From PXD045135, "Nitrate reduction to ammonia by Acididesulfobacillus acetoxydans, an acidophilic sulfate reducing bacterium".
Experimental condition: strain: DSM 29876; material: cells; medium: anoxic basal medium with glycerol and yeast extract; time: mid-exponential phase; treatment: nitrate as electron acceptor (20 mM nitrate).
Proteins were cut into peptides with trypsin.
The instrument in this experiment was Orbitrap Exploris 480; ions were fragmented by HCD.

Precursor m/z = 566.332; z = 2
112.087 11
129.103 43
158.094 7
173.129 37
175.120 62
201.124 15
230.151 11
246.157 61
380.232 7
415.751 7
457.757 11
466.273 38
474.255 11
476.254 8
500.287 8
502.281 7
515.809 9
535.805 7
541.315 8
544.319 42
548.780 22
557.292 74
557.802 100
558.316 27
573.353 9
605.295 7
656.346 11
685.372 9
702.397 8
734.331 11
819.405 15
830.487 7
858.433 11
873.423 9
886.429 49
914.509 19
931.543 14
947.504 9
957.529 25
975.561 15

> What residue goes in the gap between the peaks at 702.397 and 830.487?
Taking the difference yields 128.090, in agreement with lysine (K), residue mass 128.095.

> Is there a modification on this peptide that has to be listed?
The answer is no.

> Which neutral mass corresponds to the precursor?
Subtract 1.00728 from the m/z and multiply the result by 2: 1130.649 Da.

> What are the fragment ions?
R-NH3 immonium = 112.087, y1-NH3 = 158.094, a2 = 173.129, y1 = 175.120, b2 = 201.124, y6^2 = 415.751, y7-NH3^2 = 457.757, y7^2 = 466.273, y8^2 = 515.809, y4 = 573.353, y5-NH3 = 685.372, y5 = 702.397, y6 = 830.487, y7-NH3 = 914.509, y7 = 931.543, b8 = 957.529

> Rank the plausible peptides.
  TVTKEELRR (very high, 99%)

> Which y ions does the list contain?
y1, y4, y5, y6, y7 and y8.

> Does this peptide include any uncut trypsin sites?
It contains 2, located after K4 and R8.

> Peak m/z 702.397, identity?
The signal at m/z 702.397 corresponds to y5, namely the last 5 residues (EELRR), charge 1+.